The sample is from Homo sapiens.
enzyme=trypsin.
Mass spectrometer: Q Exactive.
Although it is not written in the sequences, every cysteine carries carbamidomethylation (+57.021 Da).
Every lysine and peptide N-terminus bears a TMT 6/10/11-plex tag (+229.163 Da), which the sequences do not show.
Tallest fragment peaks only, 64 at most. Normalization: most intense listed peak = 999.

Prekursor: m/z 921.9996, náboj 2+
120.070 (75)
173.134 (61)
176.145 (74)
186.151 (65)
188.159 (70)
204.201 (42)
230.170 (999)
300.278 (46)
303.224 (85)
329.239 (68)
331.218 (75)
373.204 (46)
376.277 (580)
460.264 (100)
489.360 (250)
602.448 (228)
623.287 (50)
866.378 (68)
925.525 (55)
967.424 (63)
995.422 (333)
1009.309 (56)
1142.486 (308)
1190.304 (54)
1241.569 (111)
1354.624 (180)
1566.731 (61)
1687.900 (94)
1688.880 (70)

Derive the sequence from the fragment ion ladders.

The uncharged mass of the precursor at m/z 921.9996 (2+) is 1841.985 Da.

y-ion ladder, read starting at the C-terminus, from H2O plus a proton (19.018):
y1 376.277: +357.259 = K(+229.16)
y2 489.360: +113.083 = L/I
y3 602.448: +113.088 = L/I
Last y -> MH+ (whole peptide): 1240.54 = a gap, left open

b series (read from the N-terminus; start 1.007, a proton):
b1 331.218: +330.211 = T with the terminal +229.16
b2 460.264: +129.046 = E
b3 623.287: +163.023 = M(+31.99)
b5 866.378: +243.091 = a mass that would fit D + Q, or E + N, or G + W
b6 995.422: +129.044 = E
b7 1142.486: +147.064 = F
b8 1241.569: +99.083 = V
Remaining mass between the last b ion and MH+ - H2O: 583.41 = a gap, left open

These singly charged ions give only part of the sequence: TEM[Dioxidation][gap 243.091]EFVLLK. L is written for L/I.

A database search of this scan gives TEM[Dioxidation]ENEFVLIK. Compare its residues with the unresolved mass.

EN weighs 243.086, for the gap of 243.091.
Peptide mass: 1841.985 Da (calculated).

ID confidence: good, 90%
Peak labels:
230.17	whole tag
376.28	y1
995.42	b6
1142.49	b7
489.36	y2
602.45	y3
1354.62	b9
1241.57	b8
460.26	b2
303.22	a1
331.22	b1
866.38	b5
967.42	a6
623.29	b3